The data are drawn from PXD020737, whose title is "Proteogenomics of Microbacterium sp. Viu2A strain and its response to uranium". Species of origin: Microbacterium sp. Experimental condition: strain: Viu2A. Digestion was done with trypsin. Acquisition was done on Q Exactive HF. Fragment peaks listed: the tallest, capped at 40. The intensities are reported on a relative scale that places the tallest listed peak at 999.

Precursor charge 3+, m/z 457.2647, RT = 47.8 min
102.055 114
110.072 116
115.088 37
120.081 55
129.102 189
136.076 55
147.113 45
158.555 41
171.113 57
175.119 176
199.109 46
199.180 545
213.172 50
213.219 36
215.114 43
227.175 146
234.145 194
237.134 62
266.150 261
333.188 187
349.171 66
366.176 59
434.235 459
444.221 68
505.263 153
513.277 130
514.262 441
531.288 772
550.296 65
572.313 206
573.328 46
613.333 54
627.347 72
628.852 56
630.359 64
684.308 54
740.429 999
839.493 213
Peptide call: LILREDVPTTGR, probability 0.99
Modifications: none
Intensity explained: 77%
Source protein: Cell division ATP-binding protein FtsE (ftsE, A0A4Y4B7T2)
Fragment annotation:
740.43 b6
531.29 y5
199.18 a2
434.24 y4
514.26 y5-NH3
266.15 y5^2
839.49 b7
572.31 y10^2
333.19 y3
175.12 y1
227.18 b2
513.28 y5-H2O
102.06 E immonium
630.36 y6
171.11 int. PT-CO
628.85 y11^2
613.33 y6-NH3
199.11 int. PT
215.11 y2-NH3
Likely co-fragmented peptide: VHEIAAELGVDSK/3 at m/z 456.58, with y1 147.11, y2 234.15, b2 237.13, y3 349.17, b3 366.18, y5 505.26, b5 550.30